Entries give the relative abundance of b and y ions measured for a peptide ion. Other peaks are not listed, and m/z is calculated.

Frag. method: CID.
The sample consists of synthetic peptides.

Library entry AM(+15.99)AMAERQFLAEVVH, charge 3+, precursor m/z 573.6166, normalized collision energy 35
750.885|100(y13 2+) 715.366|27(y12 2+) 649.846|21(y11 2+)
554.293|17(y5) 549.806|13(y9 2+) 526.736|9(b9 2+)
667.377|9(y6) 614.328|7(y10 2+) 219.080|4(b2)
290.117|4(b3) 453.202|4(b8 2+) 483.256|4(y4)
583.278|4(b10 2+) 683.318|4(b12 2+) 618.797|3(b11 2+)
732.852|3(b13 2+) 421.157|2(b4) 492.194|2(b5)
814.446|2(y7) 255.145|1(y2) 354.214|1(y3)

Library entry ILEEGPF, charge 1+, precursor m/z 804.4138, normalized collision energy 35
542.282|100(b5) 578.246|61(y5) 485.261|57(b4)
449.203|49(y4) 263.139|47(y2) 639.335|37(b6)
320.160|29(y3) 691.330|16(y6) 356.218|15(b3)
227.175|2(b2)

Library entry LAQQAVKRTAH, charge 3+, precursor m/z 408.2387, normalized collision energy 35
519.794|100(y9 2+) 555.312|81(y10 2+) 455.764|13(y8 2+)
328.162|11(y3) 370.227|11(b7 2+) 185.128|10(b2)
391.735|6(y7 2+) 534.320|6(b10 2+) 313.187|5(b3)
448.277|3(b8 2+) 156.077|2(y1) 356.217|2(y6 2+)
512.283|2(b5) 306.682|1(y5 2+) 612.358|1(y5)

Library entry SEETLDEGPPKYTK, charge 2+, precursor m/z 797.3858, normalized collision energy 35
1034.515|100(y9) 919.488|88(y8) 733.424|86(y6)
689.348|47(y12 2+) 790.446|45(y7) 624.827|40(y11 2+)
1147.599|30(y10) 411.224|24(y3) 560.256|22(b5)
346.124|20(b3) 1248.647|19(y11) 675.283|18(b6)
1346.611|16(b12) 1447.659|16(b13) 636.372|11(y5)
447.172|10(b4) 861.347|9(b8) 1183.548|9(b11)
395.727|8(y7 2+) 539.319|7(y4) 574.303|6(y10 2+)
1377.690|6(y12) 248.160|5(y2) 753.870|5(y13 2+)
517.761|4(y9 2+) 673.809|4(b12 2+) 724.333|4(b13 2+)
460.248|3(y8 2+) 592.278|3(b11 2+) 804.326|2(b7)
958.400|1(b9)

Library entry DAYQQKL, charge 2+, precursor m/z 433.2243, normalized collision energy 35
679.377|100(y5) 340.192|78(y5 2+) 734.347|59(b6)
516.314|54(y4) 187.071|40(b2) 367.677|40(b6 2+)
350.135|35(b3) 388.255|30(y3) 606.252|28(b5)
260.197|19(y2) 478.193|15(b4) 132.102|13(y1)
375.711|6(y6 2+) 258.661|1(y4 2+)

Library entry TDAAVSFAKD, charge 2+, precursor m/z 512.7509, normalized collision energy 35
458.225|100(b5) 567.277|90(y5) 808.420|58(y8)
666.346|57(y6) 359.156|39(b4) 446.232|38(b9 2+)
763.362|27(b8) 217.082|26(b2) 737.383|26(y7)
288.119|22(b3) 480.245|20(y4) 891.457|17(b9)
262.140|16(y2) 545.257|15(b6) 333.177|10(y3)
692.325|9(b7) 462.227|8(y9 2+) 369.195|3(y7 2+)
404.714|2(y8 2+)

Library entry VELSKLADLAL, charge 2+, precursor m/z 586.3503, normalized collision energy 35
520.803|100(b10 2+) 943.582|19(y9) 741.451|14(b7)
969.562|12(b9) 1040.599|9(b10) 229.118|8(b2)
830.498|8(y8) 485.284|7(b9 2+) 431.250|6(y4)
856.477|5(b8) 203.139|4(y2) 342.202|4(b3)
557.329|4(b5) 670.413|4(b6) 371.229|3(b7 2+)
429.234|3(b4) 472.295|3(y9 2+) 502.287|3(y5)
743.466|3(y7) 316.223|2(y3) 536.816|2(y10 2+)
615.371|2(y6)

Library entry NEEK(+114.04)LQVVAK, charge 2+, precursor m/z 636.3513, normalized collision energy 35
579.330|100(y9 2+) 657.429|72(y6) 544.345|56(y5)
1028.610|53(y8) 416.287|45(y4) 899.567|43(y7)
514.809|40(y8 2+) 1054.553|36(b8) 317.218|35(y3)
615.273|31(b4) 955.484|24(b7) 218.150|23(y2)
1125.590|22(b9) 728.357|21(b5) 244.093|17(b2)
373.135|16(b3) 856.416|15(b6) 527.780|10(b8 2+)
563.299|10(b9 2+) 450.287|6(y7 2+) 478.246|4(b7 2+)

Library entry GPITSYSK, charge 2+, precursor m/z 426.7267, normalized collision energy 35
585.288|100(y5) 698.372|41(y6) 484.240|26(y4)
155.081|21(b2) 268.166|20(b3) 398.216|12(y7 2+)
369.213|10(b4) 349.690|6(y6 2+) 397.208|6(y3)
234.145|3(y2) 456.245|2(b5) 619.309|1(b6)
706.341|1(b7)

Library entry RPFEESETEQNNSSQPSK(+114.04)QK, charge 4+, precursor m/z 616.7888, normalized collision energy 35
530.589|100(y13 3+) 701.394|92(y5) 795.379|65(y13 2+)
680.334|64(y11 2+) 553.243|61(b9 2+) 488.722|54(b8 2+)
351.201|52(y5 2+) 744.856|44(y12 2+) 559.283|31(y9 2+)
438.198|30(b7 2+) 875.389|30(b7) 659.315|24(b5)
731.316|24(b12 2+) 502.262|22(y8 2+) 604.341|19(y4)
746.347|17(b6) 254.161|15(b2) 903.417|15(y15 2+)
859.901|12(y14 2+) 415.230|11(y6 2+) 573.603|11(y14 3+)
602.614|11(y15 3+) 737.665|11(y18 3+) 453.892|10(y11 3+)
458.746|9(y7 2+) 517.309|9(y3) 674.294|9(b11 2+)
882.377|9(b15 2+) 496.906|8(y12 3+) 774.832|8(b13 2+)
373.677|7(b6 2+) 829.453|7(y6) 976.437|7(b8)
330.161|5(b5 2+) 401.230|5(b3) 818.348|5(b14 2+)
916.485|5(y7) 967.938|4(y16 2+) 277.156|3(y6 3+)
302.674|3(y4 2+) 645.628|3(y16 3+) 730.661|3(b18 3+)
773.348|3(b19 3+) 1003.517|3(y8) 265.640|2(b4 2+)
275.171|2(y2) 688.642|2(y17 3+) 1105.480|2(b9)
234.470|1(y5 3+) 1105.993|1(y18 2+)